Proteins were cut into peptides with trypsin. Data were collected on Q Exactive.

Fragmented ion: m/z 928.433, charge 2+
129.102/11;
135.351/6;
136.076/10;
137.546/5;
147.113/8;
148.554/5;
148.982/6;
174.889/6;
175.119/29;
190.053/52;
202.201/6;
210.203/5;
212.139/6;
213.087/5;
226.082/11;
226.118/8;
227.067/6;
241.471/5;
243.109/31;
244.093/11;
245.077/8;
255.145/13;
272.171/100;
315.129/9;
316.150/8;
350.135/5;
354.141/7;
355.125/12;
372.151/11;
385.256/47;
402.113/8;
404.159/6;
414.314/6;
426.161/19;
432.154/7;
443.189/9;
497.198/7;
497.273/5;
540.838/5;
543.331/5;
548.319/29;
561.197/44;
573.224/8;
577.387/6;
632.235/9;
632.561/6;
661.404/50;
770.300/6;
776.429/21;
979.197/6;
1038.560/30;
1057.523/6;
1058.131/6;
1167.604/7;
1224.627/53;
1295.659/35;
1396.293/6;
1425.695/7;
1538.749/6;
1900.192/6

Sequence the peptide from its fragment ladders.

Precursor at m/z 928.433 and 2+, hence neutral mass 1854.851 Da.

y series, C-terminal residue first, counted from water plus a proton (19.018):
y1 175.119: +156.101 = R
y2 272.171: +97.052 = P
y3 385.256: +113.085 = L/I
y4 548.319: +163.063 = Y
y5 661.404: +113.085 = L/I
y6 776.429: +115.025 = D
y8 1038.560: +262.131 = tentatively V + Y, order unknown
y9 1167.604: +129.044 = E
y10 1224.627: +57.023 = G
y11 1295.659: +71.032 = A
y13 1538.749: +243.090 = tentatively D + Q, or E + N, or G + W, order unknown
From the final y ion to the whole peptide (MH+): 317.11 = tentatively M + W, order unknown

b ladder (N-terminus first), start = proton (1.007):
b1 190.053: +189.046 = M(+15.99) with the terminal +42.01
b3 432.154: +242.101 = tentatively N + Q, order unknown
b4 561.197: +129.043 = E
b5 632.235: +71.038 = A

Across the two ladders, b 190.053 to the complement of y 1538.749: 128.06 = Q
Across the two ladders, b 432.154 to the complement of y 1538.749: 114.04 = N

What the steps support is [+42.0106]-M[+15.9949]QNEAGE[gap 262.131]DLYLPR; they leave the rest open. Leu and Ile weigh the same, so both are written L.

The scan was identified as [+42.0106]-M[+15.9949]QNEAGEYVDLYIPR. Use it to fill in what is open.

262.131: YV, 262.132 by calculation
Peptide mass: 1854.846 Da (calculated).

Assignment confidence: 0.99
Fragment annotation:
y1	175.119
y2	272.171
y3	385.256
y4	548.319
y5	661.404
y6	776.429
y8	1038.560
y9	1167.604
y10	1224.627
y11	1295.659
y13	1538.749
b1	190.053
b3	432.154
b4	561.197
b5	632.235
y2-NH3	255.145
b4-CH4SO	497.198
a3	404.159
int. NE-H2O	226.082
int. QN	243.109
int. NE	244.093
int. NEA	315.129
int. GEY	350.135
int. QNE-H2O	354.141
int. QNE	372.151
int. QNEA	443.189
imm. Y	136.076